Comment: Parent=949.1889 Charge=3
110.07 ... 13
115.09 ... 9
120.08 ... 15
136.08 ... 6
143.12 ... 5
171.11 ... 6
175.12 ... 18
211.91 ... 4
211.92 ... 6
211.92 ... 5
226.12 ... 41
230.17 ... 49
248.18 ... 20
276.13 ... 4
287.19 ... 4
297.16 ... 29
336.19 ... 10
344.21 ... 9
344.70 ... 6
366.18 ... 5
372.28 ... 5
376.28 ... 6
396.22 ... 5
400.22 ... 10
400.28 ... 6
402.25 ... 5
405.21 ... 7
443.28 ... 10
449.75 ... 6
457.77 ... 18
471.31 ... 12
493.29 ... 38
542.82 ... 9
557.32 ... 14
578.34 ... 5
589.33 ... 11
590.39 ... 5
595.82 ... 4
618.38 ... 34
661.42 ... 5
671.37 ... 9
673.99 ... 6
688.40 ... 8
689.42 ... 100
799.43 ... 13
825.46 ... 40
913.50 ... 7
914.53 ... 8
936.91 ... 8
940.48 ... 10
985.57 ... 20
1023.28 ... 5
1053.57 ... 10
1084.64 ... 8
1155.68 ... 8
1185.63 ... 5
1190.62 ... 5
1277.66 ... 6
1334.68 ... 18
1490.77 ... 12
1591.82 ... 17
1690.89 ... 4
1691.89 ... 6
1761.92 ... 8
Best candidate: (tmt)-GIAFAPQAVAVTGVGSHLDHVAITER [very high, 99%]
Error: -0.0 ppm; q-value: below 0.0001; Source protein: Glucose-6-phosphate isomerase (pgi, Q31LL0); Taxon: Synechococcus elongatus; Precursor neutral mass: 2844.545 Da; Residues the ladder does not order: P6-Q7, G13-V14, A22-I23, T24-E25
Assigned peaks: {"b5": 689.42, "tag ion": 230.17, "internal PQ": 226.12, "y7": 825.46, "b4": 618.38, "internal APQ": 297.16, "b8": 985.57, "y1": 175.12, "y12": 1334.68, "y15": 1591.82, "imm(F)": 120.08, "imm(H)": 110.07, "b3": 471.31, "y14": 1490.77, "y5": 589.33, "y8": 940.48, "y6-NH3 2+": 336.19, "y9": 1053.57, "y6-NH3": 671.37, "b10": 1155.68, "b7": 914.53, "y17": 1761.92, "b9": 1084.64, "y6": 688.40, "y3": 405.21, "b2": 400.28, "y11": 1277.66, "y16 isotope": 1691.89, "internal AV": 171.11, "y6 2+": 344.70, "a5": 661.42, "a2": 372.28, "internal AV-CO": 143.12, "y10": 1190.62, "internal HLD": 366.18, "internal PQAV": 396.22, "a4": 590.39, "y10 2+": 595.82, "y16": 1690.89, "b1": 287.19}

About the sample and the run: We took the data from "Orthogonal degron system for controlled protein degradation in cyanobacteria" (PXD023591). The sample analysed here came from Synechococcus elongatus PCC 7942 = FACHB-805. Acetone precipitation, TFE-assisted reduction/alkylation, trypsin/LysC digestion, C18 StageTip cleanup, TMT labelling and pooling; nanoLC C18 125-min gradient on Q Exactive HF-X, top-15 HCD DDA. Sample details: strain: PCC 7942; method: TMT labelling, nanoLC-MS/MS Q Exactive HF-X, HCD DDA; mixed conditions: uninduced, 2 h induced, 4 h induced degron system (3 replicates each). Proteins were subjected to digestion with trypsin.